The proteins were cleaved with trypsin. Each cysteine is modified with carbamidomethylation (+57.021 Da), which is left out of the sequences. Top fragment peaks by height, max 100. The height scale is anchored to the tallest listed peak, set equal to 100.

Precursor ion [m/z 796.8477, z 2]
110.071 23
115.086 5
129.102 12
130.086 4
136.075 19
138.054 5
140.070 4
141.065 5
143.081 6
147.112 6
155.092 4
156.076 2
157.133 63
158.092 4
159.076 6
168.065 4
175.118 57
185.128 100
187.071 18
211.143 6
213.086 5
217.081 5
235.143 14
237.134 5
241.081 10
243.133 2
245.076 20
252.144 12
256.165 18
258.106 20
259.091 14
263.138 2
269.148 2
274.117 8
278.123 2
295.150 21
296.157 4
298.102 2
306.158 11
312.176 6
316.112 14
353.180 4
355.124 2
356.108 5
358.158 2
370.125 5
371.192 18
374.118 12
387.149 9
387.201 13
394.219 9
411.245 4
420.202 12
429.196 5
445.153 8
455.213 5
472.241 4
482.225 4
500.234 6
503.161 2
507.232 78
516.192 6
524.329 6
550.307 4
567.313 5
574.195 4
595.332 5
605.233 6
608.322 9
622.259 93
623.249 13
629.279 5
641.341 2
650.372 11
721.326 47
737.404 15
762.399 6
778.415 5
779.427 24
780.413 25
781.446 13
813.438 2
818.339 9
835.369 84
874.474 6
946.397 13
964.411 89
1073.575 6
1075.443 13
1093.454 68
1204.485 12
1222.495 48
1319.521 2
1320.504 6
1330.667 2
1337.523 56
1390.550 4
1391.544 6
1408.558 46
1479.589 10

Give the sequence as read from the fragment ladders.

The precursor appears at m/z 796.8477 with charge 2+; its neutral mass is 1591.681 Da.

The y series is read from the C-terminus and starts from water plus a proton (19.018):
y1 175.118: +156.100 = R
y2 306.158: +131.040 = M
y3 420.202: +114.044 = N
y4 507.232: +87.030 = S
y5 622.259: +115.027 = D
y6 721.326: +99.067 = V
y7 835.369: +114.043 = N
y8 964.411: +129.042 = E
y9 1093.454: +129.043 = E
y10 1222.495: +129.041 = E
y11 1337.523: +115.028 = D
y12 1408.558: +71.035 = A
y13 1479.589: +71.031 = A
What remains between the final y ion and the whole peptide (MH+)? 113.10 = L/I

b series, read from the N-terminus, beginning at a proton (1.007):
b2 185.128: +184.121 = a mass that would fit A + L/I
b3 256.165: +71.037 = A
b4 371.192: +115.027 = D
b5 500.234: +129.042 = E
b6 629.279: +129.045 = E

Sequence matched: LAADEEENVDSNMR (theoretical mass 1591.678 Da). Telling L from I takes more than these masses.

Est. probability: 0.99
Peaks accounted for: {"AA-CO internal": 115.086, "AA internal": 143.081, "a2": 157.133, "y1-NH3": 158.092, "AD-CO internal": 159.076, "y1": 175.118, "b2": 185.128, "AD internal": 187.071, "DE-CO internal": 217.081, "EE-H2O internal": 241.081, "DE internal": 245.076, "b3": 256.165, "AAD internal": 258.106, "EE internal": 259.091, "ADE-H2O internal": 298.102, "y2": 306.158, "ADE internal": 316.112, "b4-H2O": 353.180, "DEE-H2O internal": 356.108, "b4": 371.192, "DEE internal": 374.118, "AADE internal": 387.149, "y3": 420.202, "ADEE internal": 445.153, "a5": 472.241, "b5-H2O": 482.225, "b5": 500.234, "DEEE internal": 503.161, "y4": 507.232, "y5-NH3": 605.233, "y5": 622.259, "b6": 629.279, "y6": 721.326, "y7-NH3": 818.339, "y7": 835.369, "y8-H2O": 946.397, "y8": 964.411, "y9-H2O": 1075.443, "y9": 1093.454, "y10-H2O": 1204.485, "y10": 1222.495, "y11-H2O": 1319.521, "y11-NH3": 1320.504, "y11": 1337.523, "y12-H2O": 1390.550, "y12-NH3": 1391.544, "y12": 1408.558, "y13": 1479.589}